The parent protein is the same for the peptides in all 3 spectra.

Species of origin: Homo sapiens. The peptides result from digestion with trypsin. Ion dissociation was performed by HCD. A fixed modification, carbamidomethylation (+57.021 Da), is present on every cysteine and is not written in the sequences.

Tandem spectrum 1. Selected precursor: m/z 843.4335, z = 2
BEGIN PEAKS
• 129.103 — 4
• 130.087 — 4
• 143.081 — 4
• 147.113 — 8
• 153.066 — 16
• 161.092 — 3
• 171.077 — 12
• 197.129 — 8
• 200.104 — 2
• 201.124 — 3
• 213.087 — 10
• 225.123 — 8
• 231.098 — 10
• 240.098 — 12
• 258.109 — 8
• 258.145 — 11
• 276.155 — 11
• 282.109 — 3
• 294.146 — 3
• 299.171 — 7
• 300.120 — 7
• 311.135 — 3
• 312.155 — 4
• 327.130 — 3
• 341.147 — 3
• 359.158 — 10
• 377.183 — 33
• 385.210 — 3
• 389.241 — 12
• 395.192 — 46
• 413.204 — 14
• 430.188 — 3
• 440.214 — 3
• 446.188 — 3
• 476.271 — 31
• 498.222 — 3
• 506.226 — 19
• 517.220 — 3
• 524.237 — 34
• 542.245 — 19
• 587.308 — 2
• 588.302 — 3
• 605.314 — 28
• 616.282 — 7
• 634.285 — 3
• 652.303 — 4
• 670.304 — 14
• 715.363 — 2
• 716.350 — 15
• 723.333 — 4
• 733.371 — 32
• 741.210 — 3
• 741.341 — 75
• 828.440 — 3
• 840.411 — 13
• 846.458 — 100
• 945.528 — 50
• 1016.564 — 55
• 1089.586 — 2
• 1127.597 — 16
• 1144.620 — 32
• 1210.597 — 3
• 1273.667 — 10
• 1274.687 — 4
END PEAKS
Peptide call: [-17.0265]-QLSTEQAVLQESLEK [secure, 99%]
Fragment matches: {"y1-18": 129.103, "y1-17": 130.087, "y1": 147.113, "a2": 197.129, "int. QA": 200.104, "int. LS": 201.124, "int. TE-18": 213.087, "b2": 225.123, "int. TE": 231.098, "int. EQ-18": 240.098, "int. EQ": 258.109, "y2-18": 258.145, "y2": 276.155, "b3-18": 294.146, "int. QAV": 299.171, "b3": 312.155, "int. TEQ-18": 341.147, "int. TEQ": 359.158, "a4": 385.210, "y3": 389.241, "b4-18": 395.192, "b4": 413.204, "int. STEQ": 446.188, "y4": 476.271, "b5-18": 524.237, "b5": 542.245, "y5-18": 587.308, "y5": 605.314, "b6": 670.304, "y6-18": 715.363, "y6-17": 716.350, "b7-18": 723.333, "y6": 733.371, "b7": 741.341, "y7-18": 828.440, "b8": 840.411, "y7": 846.458, "y8": 945.528, "y9": 1016.564, "y10-17": 1127.597, "y10": 1144.620, "b11": 1210.597, "y11": 1273.667}

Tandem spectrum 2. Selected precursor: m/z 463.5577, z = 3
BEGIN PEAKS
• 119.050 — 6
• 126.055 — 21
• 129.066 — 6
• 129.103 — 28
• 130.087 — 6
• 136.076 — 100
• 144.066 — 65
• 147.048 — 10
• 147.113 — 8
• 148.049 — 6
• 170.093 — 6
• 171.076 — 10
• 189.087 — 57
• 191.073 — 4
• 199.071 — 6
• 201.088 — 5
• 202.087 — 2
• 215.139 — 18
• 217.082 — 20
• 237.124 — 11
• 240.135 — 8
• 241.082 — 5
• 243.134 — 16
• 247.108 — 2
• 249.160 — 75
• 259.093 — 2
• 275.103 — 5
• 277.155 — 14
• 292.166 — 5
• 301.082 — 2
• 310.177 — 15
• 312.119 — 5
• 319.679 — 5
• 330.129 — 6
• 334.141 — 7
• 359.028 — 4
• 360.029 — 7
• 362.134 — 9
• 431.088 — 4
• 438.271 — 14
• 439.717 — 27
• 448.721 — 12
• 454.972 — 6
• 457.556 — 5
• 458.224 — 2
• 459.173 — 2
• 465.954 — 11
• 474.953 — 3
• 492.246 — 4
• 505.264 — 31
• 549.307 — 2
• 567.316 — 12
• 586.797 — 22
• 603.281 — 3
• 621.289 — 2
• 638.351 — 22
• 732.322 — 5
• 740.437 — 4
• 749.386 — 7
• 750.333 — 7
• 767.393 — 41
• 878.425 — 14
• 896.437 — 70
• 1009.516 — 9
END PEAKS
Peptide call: DTYIEEAEKYK [secure, 99%]
Fragment matches: {"y1-18": 129.103, "y1-17": 130.087, "imm(Y)": 136.076, "y1": 147.113, "a2": 189.087, "b2-18": 199.071, "int. EA": 201.088, "int. IE-28": 215.139, "b2": 217.082, "int. EE-18": 241.082, "int. IE": 243.134, "int. YI-28": 249.160, "int. EE": 259.093, "int. YI": 277.155, "y2-18": 292.166, "y2": 310.177, "int. EEA-18": 312.119, "y5(2+)": 319.679, "int. EEA": 330.129, "b3-18": 362.134, "y3": 438.271, "y7-18(2+)": 439.717, "y7(2+)": 448.721, "p-18(3+)": 457.556, "int. EAEK": 458.224, "int. EEAE": 459.173, "int. AEKY": 492.246, "y8(2+)": 505.264, "y4-18": 549.307, "y4": 567.316, "y9(2+)": 586.797, "y5": 638.351, "y6-18": 749.386, "y6": 767.393, "y7-18": 878.425, "y7": 896.437, "y8": 1009.516}

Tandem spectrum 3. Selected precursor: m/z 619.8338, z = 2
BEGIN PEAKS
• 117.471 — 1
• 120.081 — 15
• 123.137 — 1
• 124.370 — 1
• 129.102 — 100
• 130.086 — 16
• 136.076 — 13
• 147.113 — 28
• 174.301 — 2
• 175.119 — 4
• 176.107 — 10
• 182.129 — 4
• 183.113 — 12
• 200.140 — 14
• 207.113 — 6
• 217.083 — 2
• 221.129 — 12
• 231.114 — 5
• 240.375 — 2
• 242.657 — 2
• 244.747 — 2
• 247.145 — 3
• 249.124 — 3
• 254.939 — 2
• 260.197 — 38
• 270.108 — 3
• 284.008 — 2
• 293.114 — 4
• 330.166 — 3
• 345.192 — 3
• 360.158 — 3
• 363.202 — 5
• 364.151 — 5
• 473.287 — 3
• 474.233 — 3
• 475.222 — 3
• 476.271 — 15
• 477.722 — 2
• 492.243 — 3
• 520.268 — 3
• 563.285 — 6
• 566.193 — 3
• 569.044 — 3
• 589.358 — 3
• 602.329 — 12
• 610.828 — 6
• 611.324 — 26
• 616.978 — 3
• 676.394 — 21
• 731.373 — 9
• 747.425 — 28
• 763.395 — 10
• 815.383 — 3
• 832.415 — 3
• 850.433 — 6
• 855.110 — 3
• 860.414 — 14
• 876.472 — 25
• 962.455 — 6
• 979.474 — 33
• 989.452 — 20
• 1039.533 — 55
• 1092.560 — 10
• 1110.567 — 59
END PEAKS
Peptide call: KAYEASLSEIK [secure, 99%]
Fragment matches: {"y1-18": 129.102, "y1-17": 130.086, "imm(Y)": 136.076, "y1": 147.113, "b2-18": 182.129, "b2-17": 183.113, "b2": 200.140, "int. SE": 217.083, "y2": 260.197, "int. YE": 293.114, "int. LSE": 330.166, "b3-18": 345.192, "b3": 363.202, "int. AYE": 364.151, "b4-18": 474.233, "b4-17": 475.222, "y4": 476.271, "b4": 492.243, "y9(2+)": 520.268, "b5": 563.285, "y5": 589.358, "p-18(2+)": 610.828, "p-17(2+)": 611.324, "y6": 676.394, "y7": 747.425, "b7": 763.395, "b8-18": 832.415, "b8": 850.433, "y8": 876.472, "b9-17": 962.455, "b9": 979.474, "y9": 1039.533, "b10": 1092.560, "y10": 1110.567}

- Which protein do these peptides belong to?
  Microtubule-associated tumor suppressor 1 (MTUS1, Q9ULD2).

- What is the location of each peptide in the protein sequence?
  DTYIEEAEKYK (1020-1030), KAYEASLSEIK (1064-1074), QLSTEQAVLQESLEK (1201-1215).

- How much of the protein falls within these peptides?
  A total of 37 of 1270 residues (3%).